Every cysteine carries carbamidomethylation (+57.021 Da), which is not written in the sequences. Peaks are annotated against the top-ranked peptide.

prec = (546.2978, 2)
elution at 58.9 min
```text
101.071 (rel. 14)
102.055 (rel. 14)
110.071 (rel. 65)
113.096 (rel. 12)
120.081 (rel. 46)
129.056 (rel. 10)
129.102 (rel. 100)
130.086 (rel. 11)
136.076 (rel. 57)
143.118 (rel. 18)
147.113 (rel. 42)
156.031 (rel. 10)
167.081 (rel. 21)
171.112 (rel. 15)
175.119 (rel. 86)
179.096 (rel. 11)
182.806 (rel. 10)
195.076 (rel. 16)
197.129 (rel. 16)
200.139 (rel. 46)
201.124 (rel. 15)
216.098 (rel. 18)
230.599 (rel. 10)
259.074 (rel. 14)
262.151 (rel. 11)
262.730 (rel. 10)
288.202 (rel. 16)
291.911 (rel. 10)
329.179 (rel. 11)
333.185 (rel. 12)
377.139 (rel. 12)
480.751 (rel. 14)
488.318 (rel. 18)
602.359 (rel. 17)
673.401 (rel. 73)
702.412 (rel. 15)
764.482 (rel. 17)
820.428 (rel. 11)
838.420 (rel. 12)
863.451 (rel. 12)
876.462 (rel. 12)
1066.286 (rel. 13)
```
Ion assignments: {"175.12": "y(1) +R", "288.20": "y(2) +I", "488.32": "y(4) +SI", "602.36": "y(5) +N", "673.40": "y(6) +A", "820.43": "y(7) +M[Oxidation]", "171.11": "b(2) +LG", "480.75": "y(9)-H2O²⁺", "143.12": "a(2)"}
Rank 1: LGTM[Oxidation]ANSIIR
Match confidence: 0.99
Alternatives: none close
PTMs: oxidation on M4
Intensity explained: 27%
Backbone bonds with an ion: 7 of 9
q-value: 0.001
From protein: Telomere-associated protein RIF1 (Rif1, Q6PR54)
Residues: 2396-2405
Taxon: Mus musculus

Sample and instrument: The biological source of the sample is Mus musculus. Nuclear extract, anti-FLAG bead pull-down, 3xFLAG peptide elution, SDS-PAGE, in-gel trypsin digestion, StageTip cleanup; nanoLC on 50 cm EASY-Spray column, Orbitrap Fusion Lumos DDA with HCD and ion trap MS2. Experimental condition: strain: E14 embryonic stem cells; material: nuclear extract; genotype: endogenous N-terminal FLAG-HA-tagged Kat6b; treatment: FLAG affinity purification, bait KAT6B; extract: anti-FLAG pull-down eluate, in-gel trypsin digest. Digestion of the proteins employed trypsin. Spectra were acquired by HCD fragmentation; the instrument was Orbitrap Fusion Lumos.